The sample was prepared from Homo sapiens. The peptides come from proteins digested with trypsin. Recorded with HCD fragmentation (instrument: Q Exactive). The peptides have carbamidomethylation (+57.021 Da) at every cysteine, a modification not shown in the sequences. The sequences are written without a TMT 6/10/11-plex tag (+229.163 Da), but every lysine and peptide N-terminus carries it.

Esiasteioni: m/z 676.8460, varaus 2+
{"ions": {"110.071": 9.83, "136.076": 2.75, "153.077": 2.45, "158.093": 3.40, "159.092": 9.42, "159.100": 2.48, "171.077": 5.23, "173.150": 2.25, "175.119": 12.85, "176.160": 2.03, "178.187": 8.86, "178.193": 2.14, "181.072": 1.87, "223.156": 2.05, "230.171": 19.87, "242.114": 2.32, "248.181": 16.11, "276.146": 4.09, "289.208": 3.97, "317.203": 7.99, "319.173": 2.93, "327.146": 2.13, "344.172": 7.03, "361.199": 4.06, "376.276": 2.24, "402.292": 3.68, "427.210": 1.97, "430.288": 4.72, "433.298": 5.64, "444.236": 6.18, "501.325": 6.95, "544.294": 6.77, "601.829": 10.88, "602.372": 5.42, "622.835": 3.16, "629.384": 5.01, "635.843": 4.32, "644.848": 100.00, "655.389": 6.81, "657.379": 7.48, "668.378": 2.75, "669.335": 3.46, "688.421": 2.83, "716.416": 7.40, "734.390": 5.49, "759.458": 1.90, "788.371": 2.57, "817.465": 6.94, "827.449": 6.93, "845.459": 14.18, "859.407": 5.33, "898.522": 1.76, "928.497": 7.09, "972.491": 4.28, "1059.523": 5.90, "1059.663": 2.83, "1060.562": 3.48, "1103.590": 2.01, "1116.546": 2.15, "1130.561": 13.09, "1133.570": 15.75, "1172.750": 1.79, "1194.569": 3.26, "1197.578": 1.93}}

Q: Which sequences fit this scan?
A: SLATNEM[Oxidation]WR 0.99

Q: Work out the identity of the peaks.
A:
158.093	y(1)-NH3
159.092	W immonium
175.119	y(1)
230.171	intact tag
289.208	a(1)
317.203	b(1)
344.172	y(2)-NH3
361.199	y(2)
402.292	a(2)
430.288	b(2)
444.236	y(3)-CH4SO
501.325	b(3)
602.372	b(4)
644.848	precursor-CH4SO++
688.421	a(5)
716.416	b(5)
788.371	y(6)-CH4SO
817.465	a(6)
827.449	b(6)-H2O
845.459	b(6)
859.407	y(7)-CH4SO
928.497	b(7)-CH4SO
972.491	y(8)-CH4SO

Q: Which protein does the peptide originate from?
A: Single-stranded DNA-binding protein, mitochondrial (SSBP1, Q04837), residues 58 to 66.

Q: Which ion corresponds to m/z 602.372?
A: m/z 602.372 corresponds to b(4), i.e. the first 4 residues (SLAT), charge 1+.

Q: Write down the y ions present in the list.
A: y1 and y2.

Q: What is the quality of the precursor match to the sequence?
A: Taking 676.8451 as the calculated m/z, the error equals +1.3 ppm.